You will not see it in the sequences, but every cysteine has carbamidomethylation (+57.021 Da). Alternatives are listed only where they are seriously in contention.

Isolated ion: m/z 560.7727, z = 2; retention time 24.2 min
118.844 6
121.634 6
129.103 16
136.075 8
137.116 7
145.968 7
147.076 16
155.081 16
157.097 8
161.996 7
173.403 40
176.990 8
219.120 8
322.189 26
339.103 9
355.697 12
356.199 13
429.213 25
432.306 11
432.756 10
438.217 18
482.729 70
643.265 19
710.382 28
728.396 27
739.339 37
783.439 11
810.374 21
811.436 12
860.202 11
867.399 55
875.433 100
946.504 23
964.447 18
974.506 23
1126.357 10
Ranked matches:
#1 GVPGAGASSDFR 90%
Calculated monoisotopic mass: 1119.5309 Da
Mass error: -0.0 ppm
Explained intensity: 34%
Cleavages seen: 5 of 11
Protein: FtsX-like permease family protein (FEAC_14960, A0A0D8FUV1)
Organism: Ferrimicrobium acidiphilum
Neutral mass: 1119.531 Da
Cleavage: one end was not made by the enzyme
Order not fixed by the main ion series: G1-V2, G6-D10, F11-R12
Fragment annotation:
m/z 129.103: a2
m/z 157.097: b2
m/z 322.189: y2
m/z 482.729: y10(2+)
m/z 739.339: y7
m/z 810.374: y8
m/z 867.399: y9
m/z 964.447: y10

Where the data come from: Organism(s): Ferrimicrobium acidiphilum DSM 19497. For digestion, trypsin was used. Measured on Orbitrap Fusion (HCD).